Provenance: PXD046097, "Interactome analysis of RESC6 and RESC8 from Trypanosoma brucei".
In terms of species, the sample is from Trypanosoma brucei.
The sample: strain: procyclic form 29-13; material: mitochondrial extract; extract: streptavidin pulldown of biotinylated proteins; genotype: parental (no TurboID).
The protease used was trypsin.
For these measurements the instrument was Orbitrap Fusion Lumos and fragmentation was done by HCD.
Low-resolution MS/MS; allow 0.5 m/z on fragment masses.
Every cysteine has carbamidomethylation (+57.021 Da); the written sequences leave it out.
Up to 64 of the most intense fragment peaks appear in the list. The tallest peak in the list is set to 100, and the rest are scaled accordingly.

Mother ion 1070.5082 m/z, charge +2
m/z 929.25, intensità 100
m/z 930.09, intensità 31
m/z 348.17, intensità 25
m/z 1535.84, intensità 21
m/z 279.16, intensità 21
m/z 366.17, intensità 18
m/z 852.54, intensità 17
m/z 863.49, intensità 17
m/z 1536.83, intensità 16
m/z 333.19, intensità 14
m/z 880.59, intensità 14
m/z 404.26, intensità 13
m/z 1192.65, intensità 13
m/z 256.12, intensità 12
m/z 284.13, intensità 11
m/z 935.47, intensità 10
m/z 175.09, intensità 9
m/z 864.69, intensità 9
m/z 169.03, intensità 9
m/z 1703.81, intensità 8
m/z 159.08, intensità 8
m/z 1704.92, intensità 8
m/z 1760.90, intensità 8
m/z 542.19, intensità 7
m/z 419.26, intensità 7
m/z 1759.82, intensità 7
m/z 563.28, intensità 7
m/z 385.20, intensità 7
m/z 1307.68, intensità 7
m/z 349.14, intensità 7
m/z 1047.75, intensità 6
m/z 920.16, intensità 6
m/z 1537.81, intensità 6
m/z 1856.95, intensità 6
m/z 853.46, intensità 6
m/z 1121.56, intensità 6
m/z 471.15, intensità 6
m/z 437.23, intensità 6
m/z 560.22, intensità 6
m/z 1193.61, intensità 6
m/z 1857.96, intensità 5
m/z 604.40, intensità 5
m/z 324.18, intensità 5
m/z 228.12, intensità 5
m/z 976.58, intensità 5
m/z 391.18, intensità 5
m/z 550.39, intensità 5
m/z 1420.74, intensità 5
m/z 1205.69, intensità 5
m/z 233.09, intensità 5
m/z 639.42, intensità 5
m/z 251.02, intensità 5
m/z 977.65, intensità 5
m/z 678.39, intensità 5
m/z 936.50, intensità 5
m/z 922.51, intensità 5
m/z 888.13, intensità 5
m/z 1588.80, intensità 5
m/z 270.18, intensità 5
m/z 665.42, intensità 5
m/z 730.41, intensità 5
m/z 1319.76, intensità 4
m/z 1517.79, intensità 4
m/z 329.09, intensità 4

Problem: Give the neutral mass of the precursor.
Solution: Neutral mass: 2139.002 Da; formula: (m/z − 1.00728) × 2.

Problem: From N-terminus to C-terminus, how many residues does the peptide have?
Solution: A total of 18 residues.

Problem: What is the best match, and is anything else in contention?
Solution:
#1 PWPPELLDAADKEDQMER [secure]

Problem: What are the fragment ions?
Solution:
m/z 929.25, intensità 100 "y16 2+"
m/z 930.09, intensità 31 "?"
m/z 348.17, intensità 25 "?"
m/z 1535.84, intensità 21 "?"
m/z 279.16, intensità 21 "?"
m/z 366.17, intensità 18 "?"
m/z 852.54, intensità 17 "?"
m/z 863.49, intensità 17 "?"
m/z 1536.83, intensità 16 "?"
m/z 333.19, intensità 14 "?"
m/z 880.59, intensità 14 "y15 2+"
m/z 404.26, intensità 13 "?"
m/z 1192.65, intensità 13 "y10"
m/z 256.12, intensità 12 "a2"
m/z 284.13, intensità 11 "b2"
m/z 935.47, intensità 10 "y7"
m/z 175.09, intensità 9 "y1"
m/z 864.69, intensità 9 "?"
m/z 169.03, intensità 9 "?"
m/z 1703.81, intensità 8 "?"
m/z 159.08, intensità 8 "W immonium"
m/z 1704.92, intensità 8 "?"
m/z 1760.90, intensità 8 "y15 isotope"
m/z 542.19, intensità 7 "?"
m/z 419.26, intensità 7 "?"
m/z 1759.82, intensità 7 "y15"
m/z 563.28, intensità 7 "y4"
m/z 385.20, intensità 7 "?"
m/z 1307.68, intensità 7 "y11"
m/z 349.14, intensità 7 "?"
m/z 1047.75, intensità 6 "?"
m/z 920.16, intensità 6 "?"
m/z 1537.81, intensità 6 "?"
m/z 1856.95, intensità 6 "y16"
m/z 853.46, intensità 6 "?"
m/z 1121.56, intensità 6 "y9"
m/z 471.15, intensità 6 "?"
m/z 437.23, intensità 6 "?"
m/z 560.22, intensità 6 "?"
m/z 1193.61, intensità 6 "y10 isotope"
m/z 1857.96, intensità 5 "y16 isotope"
m/z 604.40, intensità 5 "?"
m/z 324.18, intensità 5 "?"
m/z 228.12, intensità 5 "?"
m/z 976.58, intensità 5 "?"
m/z 391.18, intensità 5 "?"
m/z 550.39, intensità 5 "?"
m/z 1420.74, intensità 5 "y12"
m/z 1205.69, intensità 5 "b11"
m/z 233.09, intensità 5 "?"
m/z 639.42, intensità 5 "?"
m/z 251.02, intensità 5 "?"
m/z 977.65, intensità 5 "?"
m/z 678.39, intensità 5 "y5"
m/z 936.50, intensità 5 "y7 isotope"
m/z 922.51, intensità 5 "?"
m/z 888.13, intensità 5 "?"
m/z 1588.80, intensità 5 "?"
m/z 270.18, intensità 5 "?"
m/z 665.42, intensità 5 "?"
m/z 730.41, intensità 5 "?"
m/z 1319.76, intensità 4 "?"
m/z 1517.79, intensità 4 "?"
m/z 329.09, intensità 4 "?"

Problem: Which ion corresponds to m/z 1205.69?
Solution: What appears at m/z 1205.69 is b11, namely the first 11 residues (PWPPELLDAAD), charge 1+.

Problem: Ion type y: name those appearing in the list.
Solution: y1, y4, y5, y7, y9, y10, y11, y12, y15 and y16.